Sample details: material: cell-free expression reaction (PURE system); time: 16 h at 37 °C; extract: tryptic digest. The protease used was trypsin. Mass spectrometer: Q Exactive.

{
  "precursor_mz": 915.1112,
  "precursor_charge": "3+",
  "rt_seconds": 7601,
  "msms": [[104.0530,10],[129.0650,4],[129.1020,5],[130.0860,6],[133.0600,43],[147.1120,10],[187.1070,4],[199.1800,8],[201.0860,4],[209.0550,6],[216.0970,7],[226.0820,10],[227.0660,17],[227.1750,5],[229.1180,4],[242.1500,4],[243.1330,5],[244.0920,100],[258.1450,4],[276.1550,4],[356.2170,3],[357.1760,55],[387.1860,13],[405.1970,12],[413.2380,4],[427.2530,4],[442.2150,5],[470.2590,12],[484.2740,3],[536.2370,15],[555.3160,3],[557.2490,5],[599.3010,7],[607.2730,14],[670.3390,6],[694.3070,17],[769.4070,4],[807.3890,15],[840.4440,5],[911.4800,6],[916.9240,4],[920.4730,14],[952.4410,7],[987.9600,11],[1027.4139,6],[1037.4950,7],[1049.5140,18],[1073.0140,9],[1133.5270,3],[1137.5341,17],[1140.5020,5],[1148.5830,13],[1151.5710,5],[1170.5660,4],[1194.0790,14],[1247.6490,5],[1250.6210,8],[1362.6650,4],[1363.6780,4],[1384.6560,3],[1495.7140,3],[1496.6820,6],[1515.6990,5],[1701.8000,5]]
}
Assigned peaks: 104.0530 (imm M); 129.1020 (y1-H2O); 130.0860 (y1-NH3); 147.1120 (y1); 187.1070 (SV internal); 199.1800 (II-CO internal); 201.0860 (EA internal); 216.0970 (a2); 226.0820 (b2-H2O); 227.0660 (b2-NH3); 227.1750 (II internal); 229.1180 (VE internal); 242.1500 (QI internal); 243.1330 (IE internal); 244.0920 (b2); 258.1450 (y2-H2O); 276.1550 (y2); 356.2170 (IIE internal); 357.1760 (b3); 387.1860 (y3-H2O); 405.1970 (y3); 413.2380 (IEAV internal); 427.2530 (IIEA internal); 470.2590 (b4); 484.2740 (QIIE internal); 536.2370 (y4); 599.3010 (b5); 607.2730 (y5); 670.3390 (b6); 694.3070 (y6); 769.4070 (b7); 807.3890 (y7); 840.4440 (b8); 911.4800 (b9); 916.9240 (y16^2); 920.4730 (y8); 952.4410 (y17^2); 987.9600 (y18^2); 1037.4950 (y19^2); 1049.5140 (y9); 1073.0140 (y20^2); 1137.5341 (y21^2); 1148.5830 (y10); 1194.0790 (y22^2); 1247.6490 (y11); 1250.6210 (y23^2); 1384.6560 (y12); 1496.6820 (b14); 1515.6990 (y13); 1701.8000 (y15)
Plausible peptides:
1. DQIIEAVAAMSVMDVVELISAMEEK, carrying a sodium ion in place of a proton (+21.982 Da) at an undetermined site: 90%
Protein match: Large ribosomal subunit protein bL12 (rplL, P0A7K4)